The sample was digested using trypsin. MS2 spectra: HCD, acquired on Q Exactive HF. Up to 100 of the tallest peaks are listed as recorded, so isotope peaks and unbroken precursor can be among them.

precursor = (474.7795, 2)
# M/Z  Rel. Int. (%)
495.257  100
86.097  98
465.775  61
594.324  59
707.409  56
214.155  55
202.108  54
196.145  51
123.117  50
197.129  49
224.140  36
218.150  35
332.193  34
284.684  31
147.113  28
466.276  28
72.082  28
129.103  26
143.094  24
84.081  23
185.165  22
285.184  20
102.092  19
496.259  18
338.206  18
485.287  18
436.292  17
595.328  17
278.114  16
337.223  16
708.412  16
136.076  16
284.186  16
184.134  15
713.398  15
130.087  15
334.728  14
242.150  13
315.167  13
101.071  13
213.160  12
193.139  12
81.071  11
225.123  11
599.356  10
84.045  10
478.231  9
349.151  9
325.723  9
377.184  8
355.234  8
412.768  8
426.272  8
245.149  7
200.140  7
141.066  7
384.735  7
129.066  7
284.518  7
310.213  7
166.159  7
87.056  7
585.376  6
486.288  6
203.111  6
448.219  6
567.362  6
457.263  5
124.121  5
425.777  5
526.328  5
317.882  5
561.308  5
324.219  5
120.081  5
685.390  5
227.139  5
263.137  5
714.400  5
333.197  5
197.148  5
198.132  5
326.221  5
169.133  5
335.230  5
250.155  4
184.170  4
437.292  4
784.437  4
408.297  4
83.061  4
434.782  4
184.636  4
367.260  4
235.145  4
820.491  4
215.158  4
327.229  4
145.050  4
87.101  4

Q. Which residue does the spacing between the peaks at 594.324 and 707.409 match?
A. The observed gap, 113.085, agrees with the residue mass of leucine or isoleucine (L/I), 113.084.

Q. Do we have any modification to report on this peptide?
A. No, none.

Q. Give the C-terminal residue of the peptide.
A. K (lysine).

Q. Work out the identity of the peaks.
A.
mz,ion
495.26,y4
86.10,immonium L/I
465.78,precursor-18^2+
594.32,y5
707.41,y6
214.16,a2
224.14,b2-18
218.15,y2
332.19,y3
147.11,y1
466.28,precursor-18^2+ iso1
72.08,immonium V
129.10,y1-18
84.08,immonium K-17
185.17,internal-LV-28
496.26,y4 iso1
338.21,b3-17
436.29,b4-18
595.33,y5 iso1
278.11,internal-YN
337.22,b3-18
708.41,y6 iso1
136.08,immonium Y
713.40,b6-18
130.09,y1-17
242.15,b2
315.17,y3-17
101.07,a1
213.16,internal-LV
225.12,b2-17
599.36,b5-18
84.05,immonium Q-17
478.23,y4-17
349.15,internal-YNA
377.18,internal-VYN
355.23,b3
200.14,y2-18
87.06,immonium N
448.22,internal-VYNA
263.14,internal-VY
714.40,b6-18 iso1
333.20,y3 iso1
437.29,b4-18 iso1
784.44,b7-18
235.15,internal-VY-28
820.49,y7
215.16,a2 iso1
87.10,immonium L/I iso1

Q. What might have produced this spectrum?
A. QLLVYNAK [secure]

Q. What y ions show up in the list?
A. y1, y2, y3, y4, y5, y6 and y7.

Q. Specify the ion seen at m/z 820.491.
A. m/z 820.491 corresponds to y7, i.e. the last 7 residues (LLVYNAK), charge 1+.

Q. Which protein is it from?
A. Immunoglobulin kappa chain variable 12-41 (Igkv12-41, P01635), residues 65 to 72 (other genes whose proteins hold it: 5).

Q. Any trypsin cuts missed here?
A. There are none.